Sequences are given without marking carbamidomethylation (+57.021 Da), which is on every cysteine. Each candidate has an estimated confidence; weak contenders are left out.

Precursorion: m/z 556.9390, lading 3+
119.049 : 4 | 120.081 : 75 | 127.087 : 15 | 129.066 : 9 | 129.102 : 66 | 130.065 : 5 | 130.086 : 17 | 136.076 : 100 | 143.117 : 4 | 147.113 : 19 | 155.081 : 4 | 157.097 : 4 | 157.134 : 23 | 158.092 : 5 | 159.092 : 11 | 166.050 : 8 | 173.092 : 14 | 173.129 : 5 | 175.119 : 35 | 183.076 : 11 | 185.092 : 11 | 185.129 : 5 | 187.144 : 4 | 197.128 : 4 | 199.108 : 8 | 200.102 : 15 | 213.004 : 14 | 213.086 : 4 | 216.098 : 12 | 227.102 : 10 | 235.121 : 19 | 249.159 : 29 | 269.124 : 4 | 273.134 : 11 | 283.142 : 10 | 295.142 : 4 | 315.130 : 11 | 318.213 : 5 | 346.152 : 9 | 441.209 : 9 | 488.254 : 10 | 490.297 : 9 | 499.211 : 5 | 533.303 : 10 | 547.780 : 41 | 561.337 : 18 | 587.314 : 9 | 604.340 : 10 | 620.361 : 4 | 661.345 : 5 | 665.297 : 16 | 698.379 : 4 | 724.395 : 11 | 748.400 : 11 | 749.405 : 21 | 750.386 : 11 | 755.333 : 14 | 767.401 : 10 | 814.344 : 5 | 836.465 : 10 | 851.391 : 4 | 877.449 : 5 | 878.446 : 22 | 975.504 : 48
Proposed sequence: AQDPSQQFYASQK(carb)K (very likely, 90%)
Modifications: carbamylation on K13
Calculated monoisotopic mass: 1667.7903 Da
Precursor error: +2.9 ppm
Share of listed intensity explained: 42%
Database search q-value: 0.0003
Taxon: Dreissena polymorpha
Observed mass: 1667.795 Da
Residues the ladder does not order: A1-Q2, P4-S5, S11-Q12
Fragment matches: 147.113 [y1]; 318.213 [y2]; 533.303 [y4]; 604.340 [y5]; 767.401 [y6]; 200.102 [b2]; 315.130 [b3]; 499.211 [b5]; 755.333 [b7]; 129.102 [y1-H2O]; 130.086 [y1-NH3]; 587.314 [y5-NH3]; 750.386 [y6-NH3]; 183.076 [b2-NH3]; 441.209 [internal PSQQ]; 120.081 [immonium F]; 136.076 [immonium Y]

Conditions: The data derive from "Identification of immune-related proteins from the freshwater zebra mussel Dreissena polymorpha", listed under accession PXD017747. Sample species: Dreissena polymorpha. Protease: trypsin. Measurements were performed with Q Exactive HF as the instrument.